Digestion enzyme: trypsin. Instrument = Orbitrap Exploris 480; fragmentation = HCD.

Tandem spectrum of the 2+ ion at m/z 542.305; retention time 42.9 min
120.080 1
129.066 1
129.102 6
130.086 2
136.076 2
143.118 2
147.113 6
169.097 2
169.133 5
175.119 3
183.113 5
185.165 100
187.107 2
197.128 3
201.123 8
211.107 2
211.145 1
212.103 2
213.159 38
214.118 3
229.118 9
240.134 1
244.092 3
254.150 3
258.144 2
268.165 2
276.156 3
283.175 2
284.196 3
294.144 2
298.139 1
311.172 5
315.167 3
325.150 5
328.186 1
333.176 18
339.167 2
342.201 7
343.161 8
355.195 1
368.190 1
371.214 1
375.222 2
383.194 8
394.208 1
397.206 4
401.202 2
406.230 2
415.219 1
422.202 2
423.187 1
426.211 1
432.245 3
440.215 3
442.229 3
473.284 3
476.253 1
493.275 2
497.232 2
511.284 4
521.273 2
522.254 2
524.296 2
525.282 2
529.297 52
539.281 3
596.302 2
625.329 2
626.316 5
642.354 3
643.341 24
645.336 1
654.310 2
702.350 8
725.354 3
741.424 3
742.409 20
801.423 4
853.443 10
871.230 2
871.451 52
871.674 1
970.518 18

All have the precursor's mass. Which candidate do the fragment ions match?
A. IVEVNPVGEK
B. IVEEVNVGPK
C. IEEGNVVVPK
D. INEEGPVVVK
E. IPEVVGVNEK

Chosen: A (IVEVNPVGEK). b and y ions matched in the spectrum: 11 for A, 6 for B, 2 for C, 2 for D and 4 for E.

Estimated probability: 99%
Assignments:
ion	m/z
a2	185.165
y8	871.451
y5	529.297
b2	213.159
y6	643.341
y7	742.409
y3	333.176
y9	970.518
y8-18	853.443
int(VE)	229.118
int(PVGE)	383.194
int(VE-28)	201.123
int(EVN)	343.161
b3	342.201
y1-18	129.102
y1	147.113
int(VNP)	311.172
int(PV-28)	169.133
y6-17	626.316
int(EVN-18)	325.150
y5-18	511.284
int(VEVN)	442.229
int(PVG)	254.150
int(VN)	214.118
int(EVNP)	440.215
int(PV)	197.128
y4	432.245
y2	276.156
y3-18	315.167
y1-17	130.086
int(NP)	212.103
int(VE-18)	211.107
y2-18	258.144
y6-18	625.329
int(NPVG)	368.190
int(VEV)	328.186
y4-17	415.219
Another precursor seems to contribute: IVAVGGDGGAIR, 2+, precursor 542.81. Ions: y1 175.119, b3 284.196, y5 473.284, y8 702.350, y9 801.423